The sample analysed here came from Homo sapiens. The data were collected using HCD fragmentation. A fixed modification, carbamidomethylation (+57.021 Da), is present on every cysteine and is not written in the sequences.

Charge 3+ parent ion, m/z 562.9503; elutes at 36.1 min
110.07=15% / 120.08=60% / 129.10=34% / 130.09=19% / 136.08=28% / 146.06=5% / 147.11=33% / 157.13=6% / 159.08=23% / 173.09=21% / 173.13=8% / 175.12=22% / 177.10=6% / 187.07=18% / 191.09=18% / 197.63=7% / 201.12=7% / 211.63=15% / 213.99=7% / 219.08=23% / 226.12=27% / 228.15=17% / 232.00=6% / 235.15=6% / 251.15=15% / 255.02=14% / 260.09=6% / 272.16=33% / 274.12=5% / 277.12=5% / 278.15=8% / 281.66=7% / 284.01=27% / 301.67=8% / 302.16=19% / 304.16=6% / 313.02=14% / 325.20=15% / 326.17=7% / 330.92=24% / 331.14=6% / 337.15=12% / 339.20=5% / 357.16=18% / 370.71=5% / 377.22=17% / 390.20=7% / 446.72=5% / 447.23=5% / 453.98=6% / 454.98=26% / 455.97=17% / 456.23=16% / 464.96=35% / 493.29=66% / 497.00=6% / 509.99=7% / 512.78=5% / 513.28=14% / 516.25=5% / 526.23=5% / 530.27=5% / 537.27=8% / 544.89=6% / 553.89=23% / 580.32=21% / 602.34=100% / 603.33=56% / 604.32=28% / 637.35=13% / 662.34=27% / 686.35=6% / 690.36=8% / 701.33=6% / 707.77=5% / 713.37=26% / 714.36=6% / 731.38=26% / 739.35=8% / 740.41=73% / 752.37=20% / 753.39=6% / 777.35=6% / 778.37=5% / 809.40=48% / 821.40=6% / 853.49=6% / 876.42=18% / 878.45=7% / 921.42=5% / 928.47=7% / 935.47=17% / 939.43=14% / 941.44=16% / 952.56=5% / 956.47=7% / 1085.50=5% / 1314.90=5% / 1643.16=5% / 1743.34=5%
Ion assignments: 147.11 is y1 +K; 377.22 is y3 +MV; 602.34 is y5 +PQ; 301.67 is y5(2+); 731.38 is y6 +E; 878.45 is y7 +F; 935.47 is y8 +G; 228.15 is b2 +RA; 325.20 is b3 +P; 211.63 is b4(2+) +P; 493.29 is b5 +A; 580.32 is b6 +S; 637.35 is b7 +G; 752.37 is b8 +D; 809.40 is b9 +G; 956.47 is b10 +F; 1085.50 is b11 +E; 129.10 is y1-18; 130.09 is y1-17; 713.37 is y6-18; 281.66 is b6-18(2+); 939.43 is b10-17; 928.47 is a10; 260.09 is int SGD; 357.16 is int PQM; 456.23 is int PQMV; 120.08 is immonium F
Proposed peptides:
- RAPPASGDGFEPQMVK: 0.99
Mods: none
Precursor error: +5.6 ppm
Neutral mass: 1685.829 Da
Order taken from the database: R1-A2, P12-Q13, M14-V15